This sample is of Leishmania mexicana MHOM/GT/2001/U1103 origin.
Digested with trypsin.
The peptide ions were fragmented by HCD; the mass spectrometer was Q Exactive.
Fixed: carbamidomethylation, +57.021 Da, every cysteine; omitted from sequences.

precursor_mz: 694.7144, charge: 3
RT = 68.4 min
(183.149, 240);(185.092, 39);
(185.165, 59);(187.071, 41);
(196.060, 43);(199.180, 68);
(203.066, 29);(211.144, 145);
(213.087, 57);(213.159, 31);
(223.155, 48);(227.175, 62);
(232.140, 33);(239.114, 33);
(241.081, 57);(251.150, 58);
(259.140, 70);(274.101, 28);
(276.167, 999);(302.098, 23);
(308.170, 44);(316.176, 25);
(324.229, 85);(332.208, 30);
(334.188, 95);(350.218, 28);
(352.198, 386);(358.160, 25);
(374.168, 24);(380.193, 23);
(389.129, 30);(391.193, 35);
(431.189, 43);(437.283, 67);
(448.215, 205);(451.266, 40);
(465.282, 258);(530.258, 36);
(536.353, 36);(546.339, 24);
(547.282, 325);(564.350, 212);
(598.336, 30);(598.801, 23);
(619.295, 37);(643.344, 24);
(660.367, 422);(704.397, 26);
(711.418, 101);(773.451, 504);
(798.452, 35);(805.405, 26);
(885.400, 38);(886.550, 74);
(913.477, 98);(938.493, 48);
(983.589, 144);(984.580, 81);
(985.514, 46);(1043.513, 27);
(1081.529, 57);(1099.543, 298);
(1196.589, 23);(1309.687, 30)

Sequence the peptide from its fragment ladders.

Charge 3+ and m/z 694.7144 put the neutral mass of the precursor at 2081.121 Da.

Starting from water plus a proton (19.018), the y series reads from the C-terminus:
y2 276.167: +257.149 = a gap that may be E + K, or R + T (this step gives no order)
y3 391.193: +115.026 = D
y4 448.215: +57.022 = G
y5 547.282: +99.067 = V
y6 660.367: +113.085 = L/I
y7 773.451: +113.084 = L/I
y9 983.589: +210.138 = a gap that may be L/I + P (this step gives no order)
Going from the last y ion to the whole peptide (MH+): 1098.54 = an unresolved gap

Starting from a proton (1.007), the b series reads from the N-terminus:
b? 352.198: +351.191 = an unresolved gap
b? 465.282: +113.084 = L/I
b? 564.350: +99.068 = V
b? 711.418: +147.068 = F
b? 798.452: +87.034 = S
b? 913.477: +115.025 = D
b? 1099.543: +186.066 = a gap that may be W, or A + D, or E + G (this step gives no order)
b? 1196.589: +97.046 = P
b? 1309.687: +113.098 = L/I

Sequence with mass gaps: (351.191 Da)LVFSD(186.066 Da)PLLLVGD(257.149 Da). Mass does not tell L from I, so L stands for either.

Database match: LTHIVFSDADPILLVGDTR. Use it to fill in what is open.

LTH weighs 351.191, for the gap of 351.191.
AD weighs 186.064, for the gap of 186.066.
TR weighs 257.149, for the gap of 257.149.
The peptide's calculated mass is 2081.116 Da.

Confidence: almost certain
Peak assignments:
- 183.149: internal PI-CO
- 185.092: internal DP-CO
- 185.165: internal IV-CO
- 187.071: internal DA
- 199.180: internal IL-CO
- 203.066: internal SD
- 211.144: internal PI
- 213.087: internal DP
- 213.159: internal IV
- 223.155: internal HI-CO
- 227.175: internal IL
- 239.114: internal TH
- 251.150: internal HI
- 259.140: y2-NH3+
- 274.101: internal SDA
- 276.167: y2+
- 302.098: internal DAD
- 324.229: internal PIL
- 334.188: b3-H2O+
- 350.218: internal HIV
- 352.198: b3+
- 374.168: y3-NH3+
- 389.129: internal SDAD
- 391.193: y3+
- 431.189: y4-NH3+
- 448.215: y4+
- 451.266: internal THIV
- 465.282: b4+
- 530.258: y5-NH3+
- 536.353: a5+
- 546.339: b5-H2O+
- 547.282: y5+
- 564.350: b5+
- 598.801: b11++
- 643.344: y6-NH3+
- 660.367: y6+
- 711.418: b6+
- 773.451: y7+
- 798.452: b7+
- 913.477: b8+
- 983.589: y9+
- 1081.529: b10-H2O+
- 1099.543: b10+
- 1196.589: b11+
- 1309.687: b12+